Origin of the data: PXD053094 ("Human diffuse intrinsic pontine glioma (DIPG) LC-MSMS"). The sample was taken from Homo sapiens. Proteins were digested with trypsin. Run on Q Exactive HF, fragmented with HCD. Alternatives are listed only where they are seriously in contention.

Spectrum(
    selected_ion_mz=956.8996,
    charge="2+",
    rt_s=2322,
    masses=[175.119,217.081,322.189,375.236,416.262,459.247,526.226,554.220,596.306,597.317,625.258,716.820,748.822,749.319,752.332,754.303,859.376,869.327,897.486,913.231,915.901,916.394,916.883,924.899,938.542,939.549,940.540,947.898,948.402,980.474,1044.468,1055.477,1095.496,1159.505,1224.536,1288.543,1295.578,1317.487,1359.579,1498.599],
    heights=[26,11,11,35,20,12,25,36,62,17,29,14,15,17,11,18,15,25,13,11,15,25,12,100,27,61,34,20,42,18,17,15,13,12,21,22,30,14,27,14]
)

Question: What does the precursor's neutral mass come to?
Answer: 1911.785 Da, i.e. (m/z − 1.00728) × 2.

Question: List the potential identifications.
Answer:
  SEEAHAEDSVM[Oxidation]DHHFR: near certain, 99%

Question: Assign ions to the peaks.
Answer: 175.119 y1; 322.189 y2; 459.247 y3; 596.306 y4; 1044.468 y8; 1159.505 y9; 1288.543 y10; 1359.579 y11; 748.822 y12++; 217.081 b2; 554.220 b5; 625.258 b6; 754.303 b7; 869.327 b8; 1317.487 b12; 980.474 y8-CH4SO; 1095.496 y9-CH4SO; 1224.536 y10-CH4SO; 1295.578 y11-CH4SO; 716.820 y12-CH4SO++; 526.226 a5; 924.899 precursor-CH4SO++; 947.898 precursor-H2O++; 749.319 y12++ isotope; 948.402 precursor-H2O++ isotope